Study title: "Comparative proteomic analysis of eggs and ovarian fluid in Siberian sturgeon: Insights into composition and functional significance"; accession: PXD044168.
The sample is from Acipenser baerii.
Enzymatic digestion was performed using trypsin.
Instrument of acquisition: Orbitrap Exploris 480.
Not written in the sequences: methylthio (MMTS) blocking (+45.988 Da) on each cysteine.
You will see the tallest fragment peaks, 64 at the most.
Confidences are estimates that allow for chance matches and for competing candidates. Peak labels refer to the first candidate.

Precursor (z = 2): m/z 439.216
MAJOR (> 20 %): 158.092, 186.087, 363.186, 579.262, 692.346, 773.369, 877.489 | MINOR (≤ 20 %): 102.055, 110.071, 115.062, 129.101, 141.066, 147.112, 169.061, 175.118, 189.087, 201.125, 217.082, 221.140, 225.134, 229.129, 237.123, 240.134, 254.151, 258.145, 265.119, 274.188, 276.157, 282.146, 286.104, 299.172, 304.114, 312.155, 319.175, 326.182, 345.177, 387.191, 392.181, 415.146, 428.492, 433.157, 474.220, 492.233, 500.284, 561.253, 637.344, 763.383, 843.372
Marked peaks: 102.055: immonium E, 129.101: y1-18, 147.112: y1, 158.092: a2, 169.061: b2-17, 186.087: b2, 189.087: int(SE-28), 201.125: int(IS), 217.082: int(SE), 258.145: y2-18, 276.157: y2, 282.146: b3-17, 286.104: int(SES-18), 299.172: b3, 304.114: int(SES), 345.177: y3-18, 363.186: y3, 433.157: int(SESE), 474.220: y4-18, 492.233: y4, 561.253: y5-18, 579.262: y5, 692.346: y6, 763.383: y7
Peptide: NAISESEK (confident, 99%)
Mods: none